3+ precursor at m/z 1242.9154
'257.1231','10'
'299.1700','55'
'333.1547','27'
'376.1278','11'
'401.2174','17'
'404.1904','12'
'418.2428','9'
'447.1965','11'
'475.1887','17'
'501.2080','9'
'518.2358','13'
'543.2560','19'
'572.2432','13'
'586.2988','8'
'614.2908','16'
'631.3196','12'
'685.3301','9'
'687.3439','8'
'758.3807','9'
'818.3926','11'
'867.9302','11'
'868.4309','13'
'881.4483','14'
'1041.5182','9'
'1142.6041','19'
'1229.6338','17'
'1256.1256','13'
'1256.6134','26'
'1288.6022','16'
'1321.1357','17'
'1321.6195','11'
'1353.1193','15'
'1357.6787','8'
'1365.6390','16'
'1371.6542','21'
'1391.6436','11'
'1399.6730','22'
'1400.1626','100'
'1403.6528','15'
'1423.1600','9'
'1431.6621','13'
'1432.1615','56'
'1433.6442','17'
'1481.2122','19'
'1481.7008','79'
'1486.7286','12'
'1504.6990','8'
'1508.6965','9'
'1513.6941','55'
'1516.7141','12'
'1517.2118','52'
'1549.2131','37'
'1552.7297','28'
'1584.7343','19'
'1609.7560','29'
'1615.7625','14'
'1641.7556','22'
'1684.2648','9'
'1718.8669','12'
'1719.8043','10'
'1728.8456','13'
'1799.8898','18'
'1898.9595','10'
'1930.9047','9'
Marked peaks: y7 at 881.4483, y11 at 1365.6390, y13(2+) +NR at 818.3926, y14(2+) +V at 867.9302, y17(2+) +SFI at 1041.5182, y24(2+) at 1431.6621, b3 +INA at 299.1700, b6 +FNA at 631.3196, y12-17 at 1504.6990, y24-17(2+) at 1423.1600, b5-17 at 543.2560, b6-17 at 614.2908, b7-17 at 685.3301, b24-18(2+) at 1321.6195, y14(2+) 13C at 868.4309
Candidate sequences:
1. INAFNAAYGTESC[+57.0215]VM[+15.9949]SFIVNRPSNE[+57.0215]PGFYLER [very weak, 35%]

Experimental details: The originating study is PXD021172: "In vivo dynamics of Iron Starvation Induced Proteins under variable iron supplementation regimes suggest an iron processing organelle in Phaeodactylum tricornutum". Sample origin: Phaeodactylum tricornutum. The protease used was trypsin. The mass spectrometer was Q Exactive Plus.